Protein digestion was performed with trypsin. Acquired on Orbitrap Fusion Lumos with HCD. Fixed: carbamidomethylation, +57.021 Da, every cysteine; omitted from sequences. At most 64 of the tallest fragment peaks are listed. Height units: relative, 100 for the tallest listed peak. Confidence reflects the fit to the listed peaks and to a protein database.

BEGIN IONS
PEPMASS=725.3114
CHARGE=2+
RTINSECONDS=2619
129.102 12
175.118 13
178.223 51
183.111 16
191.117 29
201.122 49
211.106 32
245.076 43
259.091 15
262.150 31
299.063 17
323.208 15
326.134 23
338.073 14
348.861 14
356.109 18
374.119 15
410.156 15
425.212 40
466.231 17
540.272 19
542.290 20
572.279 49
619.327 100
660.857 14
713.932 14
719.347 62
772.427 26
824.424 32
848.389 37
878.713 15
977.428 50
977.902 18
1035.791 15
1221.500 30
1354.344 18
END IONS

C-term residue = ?
Arginine, written R.

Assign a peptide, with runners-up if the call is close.
EVDEEEFFYSR (very strong, 99%)

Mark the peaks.
175.118 [y_1]; 201.122 [a_2]; 211.106 [b_2-H2O]; 245.076 [int DE]; 259.091 [int EE]; 262.150 [y_2]; 326.134 [b_3-H2O]; 356.109 [int DEE-H2O]; 374.119 [int DEE]; 425.212 [y_3]; 572.279 [y_4]; 719.347 [y_5]; 848.389 [y_6]; 977.428 [y_7]; 1221.500 [y_9]

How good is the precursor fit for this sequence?
theoretical_mz=725.3121; error=-0.9 ppm.

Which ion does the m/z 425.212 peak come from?
That peak, m/z 425.212, is y_3: the last 3 residues (YSR), charge 1+.

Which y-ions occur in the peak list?
y1, y2, y3, y4, y5, y6, y7 and y9.